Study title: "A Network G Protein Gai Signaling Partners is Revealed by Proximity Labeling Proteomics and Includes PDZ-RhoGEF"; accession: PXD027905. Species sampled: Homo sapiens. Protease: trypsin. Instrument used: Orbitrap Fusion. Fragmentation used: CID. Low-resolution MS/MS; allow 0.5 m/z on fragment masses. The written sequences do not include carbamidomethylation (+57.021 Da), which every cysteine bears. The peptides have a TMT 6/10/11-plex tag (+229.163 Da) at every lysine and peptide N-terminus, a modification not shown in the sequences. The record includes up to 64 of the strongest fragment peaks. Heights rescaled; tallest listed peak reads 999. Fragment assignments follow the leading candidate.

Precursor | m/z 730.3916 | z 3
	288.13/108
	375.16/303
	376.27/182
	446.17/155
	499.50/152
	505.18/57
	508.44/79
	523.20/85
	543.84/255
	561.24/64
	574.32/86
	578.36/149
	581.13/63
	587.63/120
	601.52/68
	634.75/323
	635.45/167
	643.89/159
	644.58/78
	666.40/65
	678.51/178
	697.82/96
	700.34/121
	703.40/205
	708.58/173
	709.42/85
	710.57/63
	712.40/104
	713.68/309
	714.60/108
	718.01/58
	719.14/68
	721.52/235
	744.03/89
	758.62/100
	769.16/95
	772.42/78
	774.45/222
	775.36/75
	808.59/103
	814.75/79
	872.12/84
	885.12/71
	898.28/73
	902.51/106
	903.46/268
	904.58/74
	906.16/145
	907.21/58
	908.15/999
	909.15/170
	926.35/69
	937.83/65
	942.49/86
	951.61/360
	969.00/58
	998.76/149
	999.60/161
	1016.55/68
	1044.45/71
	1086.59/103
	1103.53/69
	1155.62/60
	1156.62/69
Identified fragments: 288.13 (y2), 375.16 (y3), 446.17 (y4 or b2), 574.32 (y5), 578.36 (b10-H2O 2+), 587.63 (b10 2+ or y11 2+), 634.75 (b11-H2O 2+), 643.89 (b11 2+), 703.40 (y6), 708.58 (b12 2+), 744.03 (b13 2+), 774.45 (y7), 775.36 (y7 iso1), 808.59 (b14 2+), 902.51 (b7), 903.46 (y8), 904.58 (y8 iso1), 908.15 (b16 2+), 942.49 (b17-H2O 2+), 951.61 (b17 2+), 1016.55 (y9), 1086.59 (b9), 1103.53 (y10), 1155.62 (b10-H2O)
Putative IDs:
  ESAIQGSLASLEAEQASIR - high, 99%
Precursor error: -0.4 ppm
Matched intensity: 51%
Bond coverage: 9 of 18
Protein: FYVE and coiled-coil domain-containing protein 1 (FYCO1, Q9BQS8)
Organism: Homo sapiens
Precursor neutral mass: 2188.153 Da